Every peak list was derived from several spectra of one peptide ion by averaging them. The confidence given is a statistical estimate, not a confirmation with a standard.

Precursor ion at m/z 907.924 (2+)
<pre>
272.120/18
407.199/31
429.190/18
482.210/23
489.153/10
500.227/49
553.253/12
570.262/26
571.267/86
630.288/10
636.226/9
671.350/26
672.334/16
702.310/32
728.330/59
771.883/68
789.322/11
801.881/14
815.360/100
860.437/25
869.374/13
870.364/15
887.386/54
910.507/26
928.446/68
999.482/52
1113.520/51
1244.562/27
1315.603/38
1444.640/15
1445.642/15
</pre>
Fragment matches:
mz,ion
272.120,b3
407.199,y3
482.210,b5-H2O
500.227,b5
553.253,b6-H2O
570.262,y4
571.267,b6
702.310,b7
728.330,y6
815.360,y7
869.374,b9-H2O
870.364,b9-NH3
887.386,b9
928.446,y8
999.482,y9
1113.520,y10
1244.562,y11
1315.603,y12
1444.640,y13
1445.642,y13 13C
Top hit: EAAVEAMNALSGTYTMR, probability 99%
PTMs: none
Elemental formula: C75H123N21O27S2
Explained intensity: 77%
Bonds covered: 11 of 16

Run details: Species of origin: Zea mays. The experiment used CID for fragmentation.